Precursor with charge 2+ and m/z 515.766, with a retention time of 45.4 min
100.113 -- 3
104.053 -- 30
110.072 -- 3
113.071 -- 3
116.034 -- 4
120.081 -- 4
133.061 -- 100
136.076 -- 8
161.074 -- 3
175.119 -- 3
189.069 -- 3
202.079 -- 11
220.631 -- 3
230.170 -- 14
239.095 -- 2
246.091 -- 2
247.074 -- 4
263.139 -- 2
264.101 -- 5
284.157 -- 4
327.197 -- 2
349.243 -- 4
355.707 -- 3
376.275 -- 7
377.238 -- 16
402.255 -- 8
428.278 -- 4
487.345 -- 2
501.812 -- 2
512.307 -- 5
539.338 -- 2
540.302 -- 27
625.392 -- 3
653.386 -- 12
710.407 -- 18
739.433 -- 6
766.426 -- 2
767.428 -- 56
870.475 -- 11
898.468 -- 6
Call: [TMT6plex]-FYLGGMN (secure, 99%)
Modified residues: a TMT 6/10/11-plex tag on the N-terminus | Share of listed intensity explained: 83% | Bond coverage: 6 of 6 | Taxon: Oceanidesulfovibrio marinus | Precursor neutral mass: 1029.517 Da | Residues the ladder does not order: none
Assignments:
- 104.053: imm M
- 116.034: y1-NH3+
- 120.081: imm F
- 133.061: y1+
- 136.076: imm Y
- 161.074: int. GM-CO
- 189.069: int. GM
- 230.170: cleaved tag
- 246.091: y2-H2O+
- 247.074: y2-NH3+
- 264.101: y2+
- 349.243: a1+
- 377.238: b1+
- 512.307: a2+
- 540.302: b2+
- 625.392: a3+
- 653.386: b3+
- 710.407: b4+
- 739.433: a5+
- 767.428: b5+
- 870.475: a6+
- 898.468: b6+

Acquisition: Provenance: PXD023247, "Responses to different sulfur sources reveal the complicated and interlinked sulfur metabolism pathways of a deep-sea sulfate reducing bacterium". Sample origin: Oceanidesulfovibrio marinus. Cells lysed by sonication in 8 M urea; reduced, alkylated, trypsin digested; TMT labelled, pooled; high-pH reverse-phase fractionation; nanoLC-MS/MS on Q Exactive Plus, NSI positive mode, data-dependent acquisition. Proteins were cut into peptides with trypsin. The instrument in this experiment was Q Exactive Plus; ions were fragmented by HCD.